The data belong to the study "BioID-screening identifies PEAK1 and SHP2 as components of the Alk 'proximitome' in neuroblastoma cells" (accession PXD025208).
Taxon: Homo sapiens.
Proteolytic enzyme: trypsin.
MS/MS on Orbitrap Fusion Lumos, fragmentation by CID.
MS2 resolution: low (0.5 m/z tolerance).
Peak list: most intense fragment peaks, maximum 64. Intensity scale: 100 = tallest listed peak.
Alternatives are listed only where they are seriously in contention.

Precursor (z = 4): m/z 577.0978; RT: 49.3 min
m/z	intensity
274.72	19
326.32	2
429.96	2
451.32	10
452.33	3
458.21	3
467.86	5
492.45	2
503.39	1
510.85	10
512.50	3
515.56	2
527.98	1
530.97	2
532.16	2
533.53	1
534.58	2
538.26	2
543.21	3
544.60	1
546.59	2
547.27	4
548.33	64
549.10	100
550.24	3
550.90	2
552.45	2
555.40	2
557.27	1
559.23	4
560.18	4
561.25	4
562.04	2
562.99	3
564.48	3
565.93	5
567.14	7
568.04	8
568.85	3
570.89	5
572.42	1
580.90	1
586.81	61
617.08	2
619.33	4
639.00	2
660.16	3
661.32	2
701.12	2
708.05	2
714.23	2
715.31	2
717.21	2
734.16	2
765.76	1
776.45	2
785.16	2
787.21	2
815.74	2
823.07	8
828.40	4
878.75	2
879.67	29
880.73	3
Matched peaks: 451.32 y(1) +K(tmtpro); 548.33 y(2) +P; 274.72 y(2)²⁺; 660.16 y(9)²⁺; 701.12 b(7)²⁺; 510.85 b(8)³⁺ +E; 823.07 b(9)²⁺ +D; 549.10 b(9)³⁺; 879.67 b(10)²⁺ +I; 586.81 b(10)³⁺; 452.33 y(1) isotope
Call: (tmtpro)-LHK(tmtpro)GENIEDIPK(tmtpro) [0.99]
PTMs: a TMTpro tag on the N-terminus, a TMTpro tag on K3 and a TMTpro tag on K12
Elemental formula: C85[13C]21H176N20[15N]6O29
Bond coverage: 6 of 11
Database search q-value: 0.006
Protein match: Coiled-coil domain-containing protein 25 (CCDC25, Q86WR0)
Protein positions: 54-65
Neutral mass: 2304.362 Da